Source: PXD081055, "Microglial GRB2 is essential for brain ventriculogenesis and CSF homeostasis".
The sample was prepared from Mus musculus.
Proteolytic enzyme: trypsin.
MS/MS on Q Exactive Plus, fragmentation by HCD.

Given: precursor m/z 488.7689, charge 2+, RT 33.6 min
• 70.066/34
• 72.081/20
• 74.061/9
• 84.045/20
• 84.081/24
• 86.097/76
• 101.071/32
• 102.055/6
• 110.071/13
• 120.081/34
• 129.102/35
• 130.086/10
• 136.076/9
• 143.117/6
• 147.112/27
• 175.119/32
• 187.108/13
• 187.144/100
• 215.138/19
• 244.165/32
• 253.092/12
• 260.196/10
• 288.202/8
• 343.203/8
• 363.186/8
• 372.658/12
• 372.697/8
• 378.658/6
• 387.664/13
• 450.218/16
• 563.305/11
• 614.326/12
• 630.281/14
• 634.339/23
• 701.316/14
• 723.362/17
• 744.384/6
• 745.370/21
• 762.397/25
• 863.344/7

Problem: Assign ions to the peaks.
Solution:
147.112	y1 +K
363.186	y3 +SE
450.218	y4 +S
563.305	y5 +L
634.339	y6 +A
762.397	y7 +Q
215.138	b2 +TL
129.102	y1-18
130.086	y1-17
744.384	y7-18
745.370	y7-17
372.697	y7-18^2
74.061	a1
187.144	a2
84.045	imm E-18
84.081	imm K-17
86.097	imm L/I
101.071	imm Q
102.055	imm E

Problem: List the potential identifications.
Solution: TLQALSSEK
Match confidence: secure, 99%

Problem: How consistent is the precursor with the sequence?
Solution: The calculated value is m/z 488.7691, and the resulting error is -0.4 ppm.

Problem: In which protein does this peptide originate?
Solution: Serine/threonine-protein kinase DCLK2 (Dclk2, Q6PGN3), residues 61 to 69.